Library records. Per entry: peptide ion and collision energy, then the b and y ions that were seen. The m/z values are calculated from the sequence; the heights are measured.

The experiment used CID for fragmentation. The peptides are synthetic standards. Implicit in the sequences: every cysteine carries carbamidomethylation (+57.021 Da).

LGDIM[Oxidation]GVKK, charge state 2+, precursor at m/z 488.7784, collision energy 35
147.113 94 y1
171.113 94 b2
275.208 156 y2
286.140 531 b3
346.212 343 y6 2+
399.224 62 b4
403.726 624 y7 2+
431.298 312 y4
432.236 937 y8 2+
546.259 94 b5
578.333 375 y5
691.417 999 y6
702.349 375 b7
806.444 250 y7
830.444 281 b8
863.466 281 y8

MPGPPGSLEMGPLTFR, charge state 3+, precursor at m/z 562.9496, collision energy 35
175.119 50 y1
229.101 50 b2
268.663 20 y4 2+
286.122 50 b3
317.190 220 y5 2+
322.187 30 y2
345.700 90 y6 2+
383.175 40 b4
411.221 90 y7 2+
423.235 80 y3
475.742 70 y8 2+
480.228 60 b5
532.284 120 y9 2+
536.319 160 y4
537.249 110 b6
575.800 30 y10 2+
604.311 30 y11 2+
624.281 150 b7
633.372 749 y5
652.837 80 y12 2+
690.393 470 y6
701.363 90 y13 2+
729.874 160 y14 2+
737.365 240 b8
778.401 180 y15 2+
821.434 150 y7
866.408 999 b9
950.476 20 y8
997.448 240 b10
1054.470 320 b11

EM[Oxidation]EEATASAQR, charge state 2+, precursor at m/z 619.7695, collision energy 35
175.119 10 y1
277.085 50 b2
303.178 150 y2
374.215 400 y3
406.128 20 b3
461.247 999 y4
481.731 30 y9 2+
532.284 819 y5
535.170 40 b4
555.248 10 y10 2+
606.208 130 b5
633.331 799 y6
704.369 440 y7
707.255 50 b6
778.292 90 b7
833.411 150 y8
865.324 40 b8
936.362 30 b9
962.454 220 y9
1064.420 90 b10

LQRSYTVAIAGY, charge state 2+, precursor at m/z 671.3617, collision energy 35
239.103 70 y2
242.150 20 b2
310.140 290 y3
398.251 30 b3
423.224 130 y4
424.735 30 b7 2+
460.253 160 b8 2+
485.283 30 b4
494.261 320 y5
516.795 340 b9 2+
552.314 410 b10 2+
580.825 529 b11 2+
593.329 50 y6
614.820 10 y11 2+
648.346 80 b5
694.377 30 y7
749.394 80 b6
848.462 509 b7
857.440 10 y8
919.500 410 b8
944.472 10 y9
1032.584 999 b9
1100.573 20 y10
1103.621 160 b10
1160.642 40 b11

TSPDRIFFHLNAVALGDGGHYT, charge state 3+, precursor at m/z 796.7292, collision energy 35
283.129 11 y2
420.188 21 y3
477.209 11 y4
530.757 11 y11 2+
534.231 149 y5
551.277 351 b9 2+
557.268 21 b5
587.778 74 y12 2+
607.819 351 b10 2+
644.320 32 y13 2+
649.258 74 y6
664.841 468 b11 2+
670.352 74 b6
700.359 999 b12 2+
706.279 383 y7
712.849 64 y14 2+
749.894 712 b13 2+
785.412 425 b14 2+
786.384 74 y15 2+
817.420 64 b7
819.363 191 y8
841.954 521 b15 2+
859.918 11 y16 2+
870.465 181 b16 2+
890.400 383 y9
916.460 21 y17 2+
927.979 457 b17 2+
956.489 64 b18 2+
964.489 170 b8
985.000 308 b19 2+
989.469 223 y10
994.510 43 y18 2+
1053.529 191 b20 2+
1060.506 96 y11
1100.550 74 y20 2+
1101.548 128 b9
1135.061 21 b21 2+
1174.549 181 y12
1214.632 32 b10
1287.633 53 y13

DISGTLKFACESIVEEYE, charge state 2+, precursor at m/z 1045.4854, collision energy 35
311.124 120 y2
440.166 100 y3
474.219 30 b5
569.209 420 y4
587.304 140 b6
611.792 10 b11 2+
655.308 100 b12 2+
668.277 360 y5
711.850 110 b13 2+
715.398 110 b7
752.337 100 y12 2+
761.385 190 b14 2+
781.361 130 y6
808.879 30 y13 2+
825.906 170 b15 2+
859.403 30 y14 2+
862.467 200 b8
868.393 210 y7
887.914 80 y15 2+
890.427 999 b16 2+
931.430 190 y16 2+
933.504 599 b9
971.959 909 b17 2+
987.972 60 y17 2+
997.436 160 y8
1093.535 170 b10
1157.467 340 y9
1222.577 380 b11
1228.504 150 y10
1309.609 170 b12
1375.572 140 y11
1422.693 829 b13
1503.667 140 y12
1521.762 909 b14
1616.751 30 y13
1650.804 320 b15
1779.847 220 b16